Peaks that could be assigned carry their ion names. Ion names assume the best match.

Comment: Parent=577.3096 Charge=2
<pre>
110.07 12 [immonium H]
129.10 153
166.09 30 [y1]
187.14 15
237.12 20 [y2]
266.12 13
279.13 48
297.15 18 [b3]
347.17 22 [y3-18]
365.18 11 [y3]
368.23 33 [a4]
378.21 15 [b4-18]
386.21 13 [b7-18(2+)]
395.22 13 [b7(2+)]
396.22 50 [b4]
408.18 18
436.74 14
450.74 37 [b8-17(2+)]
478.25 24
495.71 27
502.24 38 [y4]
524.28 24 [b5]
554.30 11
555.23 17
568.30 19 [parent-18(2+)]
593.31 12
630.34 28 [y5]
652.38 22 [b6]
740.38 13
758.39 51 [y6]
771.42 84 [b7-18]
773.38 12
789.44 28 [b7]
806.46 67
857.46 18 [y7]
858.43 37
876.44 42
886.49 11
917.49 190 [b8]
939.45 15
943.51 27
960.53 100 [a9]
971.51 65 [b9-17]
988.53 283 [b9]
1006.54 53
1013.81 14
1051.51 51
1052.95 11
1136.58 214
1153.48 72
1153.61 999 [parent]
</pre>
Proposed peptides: {"(-17.03)-QGKVQKHQAF": "99%"}
Modified residues: cyclisation to pyroglutamate on the N-terminus; Monoisotopic mass: 1152.6040 Da; Precursor mass error: +0.6 ppm; Share of listed intensity explained: 69%; Protein match: Spectrin alpha chain, non-erythrocytic 1 (SPTAN1, Q13813); Position in protein: 608-617; Observed mass: 1152.605 Da; Order not fixed by the main ion series: Q1-K3

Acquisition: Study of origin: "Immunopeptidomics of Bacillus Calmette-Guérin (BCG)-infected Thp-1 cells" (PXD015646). Experimental condition: organism: Homo sapiens infected with Mycobacterium bovis BCG; strain: THP-1; material: macrophage-like cells (PMA-differentiated); treatment: infection with BCG-GFP; extract: HLA class I-bound peptides (W6/32 immunoprecipitation); fraction: pooled odd HPLC fractions. Note that the peptides were measured with no protease digestion. Data acquired on Orbitrap Fusion Lumos.